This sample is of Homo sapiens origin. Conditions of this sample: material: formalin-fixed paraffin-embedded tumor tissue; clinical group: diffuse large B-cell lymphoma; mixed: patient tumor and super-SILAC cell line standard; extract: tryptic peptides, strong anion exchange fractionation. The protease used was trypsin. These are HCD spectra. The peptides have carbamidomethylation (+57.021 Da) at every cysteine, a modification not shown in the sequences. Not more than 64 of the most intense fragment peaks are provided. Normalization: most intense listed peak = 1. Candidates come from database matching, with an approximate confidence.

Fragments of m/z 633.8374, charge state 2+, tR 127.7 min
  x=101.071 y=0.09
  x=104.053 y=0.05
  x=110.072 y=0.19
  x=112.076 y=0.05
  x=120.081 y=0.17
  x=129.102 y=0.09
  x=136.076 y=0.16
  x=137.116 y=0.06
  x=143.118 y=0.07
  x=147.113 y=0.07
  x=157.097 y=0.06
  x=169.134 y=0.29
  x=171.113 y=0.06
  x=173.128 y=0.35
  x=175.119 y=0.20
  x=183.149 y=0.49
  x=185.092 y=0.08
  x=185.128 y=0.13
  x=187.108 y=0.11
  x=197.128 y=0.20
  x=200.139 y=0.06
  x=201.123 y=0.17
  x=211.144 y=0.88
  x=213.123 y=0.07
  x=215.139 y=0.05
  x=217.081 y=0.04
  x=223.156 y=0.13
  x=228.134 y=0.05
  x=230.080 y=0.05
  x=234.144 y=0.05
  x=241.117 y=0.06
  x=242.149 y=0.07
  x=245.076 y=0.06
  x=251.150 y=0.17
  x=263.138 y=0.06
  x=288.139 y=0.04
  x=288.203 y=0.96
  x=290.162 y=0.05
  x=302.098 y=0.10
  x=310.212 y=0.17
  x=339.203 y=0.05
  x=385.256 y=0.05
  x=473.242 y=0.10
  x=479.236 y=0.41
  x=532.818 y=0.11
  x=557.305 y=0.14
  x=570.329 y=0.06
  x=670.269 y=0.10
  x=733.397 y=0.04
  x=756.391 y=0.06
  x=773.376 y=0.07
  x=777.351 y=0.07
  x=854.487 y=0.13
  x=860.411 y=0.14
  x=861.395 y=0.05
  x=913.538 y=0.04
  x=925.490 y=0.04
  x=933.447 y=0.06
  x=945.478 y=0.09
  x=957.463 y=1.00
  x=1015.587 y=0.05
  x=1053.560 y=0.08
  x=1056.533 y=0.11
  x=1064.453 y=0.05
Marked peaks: y1 = 175.119; y2 = 288.203; y5 = 557.305; y7 = 773.376; y8 = 860.411; y9 = 957.463; y9²⁺ = 479.236; y10 = 1056.533; b2 = 211.144; b3 = 310.212; a2 = 183.149; int(PS-CO) = 157.097; int(PV-CO) = 169.134; int(PS) = 185.092; int(PV) = 197.128; int(SE) = 217.081
First choice: LPVPSSEGPDLR (secure, 99%)
Intensity explained: 56%; Protein: Leukocyte-specific transcript 1 protein (LST1, O00453); Residues: 62-73; Measured neutral mass: 1265.660 Da; Order not shown by the fragments: L1-P2, S6-E7, G8-D10